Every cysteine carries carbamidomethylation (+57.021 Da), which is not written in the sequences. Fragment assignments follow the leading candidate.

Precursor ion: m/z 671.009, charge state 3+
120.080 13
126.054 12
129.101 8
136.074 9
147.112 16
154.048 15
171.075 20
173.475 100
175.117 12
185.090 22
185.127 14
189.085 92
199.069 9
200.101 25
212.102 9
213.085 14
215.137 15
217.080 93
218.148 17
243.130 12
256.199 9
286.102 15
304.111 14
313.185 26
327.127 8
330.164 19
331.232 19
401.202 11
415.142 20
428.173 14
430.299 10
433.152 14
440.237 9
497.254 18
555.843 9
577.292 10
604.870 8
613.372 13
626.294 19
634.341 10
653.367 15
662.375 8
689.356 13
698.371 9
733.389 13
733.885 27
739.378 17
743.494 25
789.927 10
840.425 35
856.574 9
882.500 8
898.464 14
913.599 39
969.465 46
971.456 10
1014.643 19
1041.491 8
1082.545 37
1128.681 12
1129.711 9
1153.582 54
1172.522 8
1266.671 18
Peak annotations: y1 +R 175.117; y3 +HQ 440.237; y4 +G 497.254; y5 +E 626.294; y6 +L 739.378; y7 +T 840.425; y8 +E 969.465; y9 +L 1082.545; y10 +A 1153.582; y10++ 577.292; y11 +I 1266.671; y13++ +AQ 733.389; y14++ +I 789.927; b2 +SE 217.080; b3 +S 304.111; b4 +E 433.152; y12-NH3++ 689.356; b2-H2O 199.069; b3-H2O 286.102; b4-H2O 415.142; a2 189.085; int IA 185.127; int AQ 200.101; int TL 215.137; int EI 243.130; int IAQ 313.185; int SEI 330.164; int SEIA 401.202
Matches:
#1 SESEIAQIALETLEGHQR	99%
Formula: C84H139N25O32
Share of listed intensity explained: 54%
Cleavages seen: 14 of 17
Likely interfering peptide: DPNTGLSLLVIAK/2 at m/z 670.89, with y1 147.112; b2 213.085; y2 218.148; b3 327.127; y3 331.232; b4 428.173; y4 430.299; y7 743.494; y8 856.574; y9 913.599; y10 1014.643; y11 1128.681

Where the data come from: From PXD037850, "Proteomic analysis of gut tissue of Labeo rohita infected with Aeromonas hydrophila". The sample under study is from Labeo rohita. Sample conditions: material: intestine tissue; treatment: vehicle (PBS injection); time: 48 hours post infection. Enzymatic digestion was performed using trypsin. Instrument = Orbitrap Fusion; fragmentation = HCD.